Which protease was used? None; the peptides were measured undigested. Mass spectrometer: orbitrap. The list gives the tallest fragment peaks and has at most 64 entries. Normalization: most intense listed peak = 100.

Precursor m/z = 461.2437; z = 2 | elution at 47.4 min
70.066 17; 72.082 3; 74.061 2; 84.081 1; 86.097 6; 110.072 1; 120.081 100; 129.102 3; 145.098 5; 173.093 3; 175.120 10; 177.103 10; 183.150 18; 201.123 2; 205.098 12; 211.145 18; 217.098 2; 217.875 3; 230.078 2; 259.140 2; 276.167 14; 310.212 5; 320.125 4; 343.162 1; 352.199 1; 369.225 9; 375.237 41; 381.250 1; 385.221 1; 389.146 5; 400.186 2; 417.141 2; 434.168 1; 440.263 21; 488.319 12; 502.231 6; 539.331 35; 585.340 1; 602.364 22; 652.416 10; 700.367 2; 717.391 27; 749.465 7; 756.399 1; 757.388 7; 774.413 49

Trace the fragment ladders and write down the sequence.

Converting the precursor at m/z 461.2437 (2+) to neutral mass gives 920.473 Da.

y fragments, read from the C-terminus, starting with one water and one proton (19.018):
y1 175.120: +156.102 = R
y2 276.167: +101.047 = T
y3 375.237: +99.070 = V
y4 488.319: +113.082 = L/I
y5 602.364: +114.045 = N
y6 717.391: +115.027 = D
y7 774.413: +57.022 = G
Gap between the last y ion and the whole peptide (MH+): 147.07 = F

The b series is read from the N-terminus and starts from a proton (1.007):
b2 205.098: +204.091 = possibly F + G (order not shown)
b3 320.125: +115.027 = D
b4 434.168: +114.043 = N

For the matched peptide, FGDNLVTR, the calculated mass is 920.472 Da. Note that the steps do not separate L from I.

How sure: 99%
Ions assigned:
y1	175.12
y2	276.17
y3	375.24
y4	488.32
y5	602.36
y6	717.39
y7	774.41
b2	205.10
b3	320.13
b4	434.17
y2-NH3	259.14
y5-NH3	585.34
y6-NH3	700.37
y7-H2O	756.40
y7-NH3	757.39
b4-NH3	417.14
a2	177.10
VT internal	201.12
DN internal	230.08
DNL internal	343.16
GDNL internal	400.19
imm V	72.08
imm T	74.06
imm L/I	86.10
imm F	120.08
Probable second peptide in the scan: TAPLVAPPR (2+, m/z 461.28): b2 173.09, y3 369.23, y4 440.26, y5 539.33, y6 652.42, y7 749.47